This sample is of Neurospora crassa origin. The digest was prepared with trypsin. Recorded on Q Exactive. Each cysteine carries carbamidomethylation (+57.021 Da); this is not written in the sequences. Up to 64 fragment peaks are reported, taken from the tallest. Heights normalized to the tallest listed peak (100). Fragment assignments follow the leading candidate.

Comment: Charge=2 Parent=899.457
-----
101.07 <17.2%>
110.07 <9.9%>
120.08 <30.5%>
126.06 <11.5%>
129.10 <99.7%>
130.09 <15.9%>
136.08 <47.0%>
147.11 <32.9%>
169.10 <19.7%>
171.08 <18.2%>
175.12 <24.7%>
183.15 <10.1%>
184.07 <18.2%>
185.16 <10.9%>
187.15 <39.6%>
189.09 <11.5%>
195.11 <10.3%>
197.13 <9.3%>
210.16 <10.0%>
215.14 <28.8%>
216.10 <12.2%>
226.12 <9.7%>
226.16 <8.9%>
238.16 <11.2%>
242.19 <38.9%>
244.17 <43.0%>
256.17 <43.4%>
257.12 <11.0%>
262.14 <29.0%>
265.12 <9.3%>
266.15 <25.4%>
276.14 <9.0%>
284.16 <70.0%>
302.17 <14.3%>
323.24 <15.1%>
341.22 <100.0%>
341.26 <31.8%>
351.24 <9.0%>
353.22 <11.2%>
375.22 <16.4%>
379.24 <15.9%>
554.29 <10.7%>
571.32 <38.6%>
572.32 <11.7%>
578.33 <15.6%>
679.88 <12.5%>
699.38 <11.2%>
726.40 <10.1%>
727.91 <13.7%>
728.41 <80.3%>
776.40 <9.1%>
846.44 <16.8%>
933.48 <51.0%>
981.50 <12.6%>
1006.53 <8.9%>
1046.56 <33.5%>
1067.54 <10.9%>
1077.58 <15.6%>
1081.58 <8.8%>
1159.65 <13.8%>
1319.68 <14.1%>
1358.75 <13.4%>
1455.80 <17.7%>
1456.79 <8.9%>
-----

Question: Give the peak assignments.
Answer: y1 = 175.12, y5 = 571.32, y6 = 699.38, y7 = 846.44, y8 = 933.48, y9 = 1046.56, y10 = 1159.65, y11 = 1319.68, b2 = 215.14, y5-NH3 = 554.29, b2-H2O = 197.13, a2 = 187.15, Q immonium = 101.07, F immonium = 120.08, Y immonium = 136.08

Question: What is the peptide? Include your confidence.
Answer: TLYTCLLSFQPAVER, 90%

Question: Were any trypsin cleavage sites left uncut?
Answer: Missed sites: 0.

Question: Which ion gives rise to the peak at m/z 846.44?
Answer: At m/z 846.44: y7, corresponding to the last 7 residues (FQPAVER), charge 1+.

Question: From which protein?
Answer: Phosphoglycerate mutase (NCU04016, Q1K613), residues 63 to 77.

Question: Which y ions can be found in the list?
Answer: y1, y5, y6, y7, y8, y9, y10 and y11.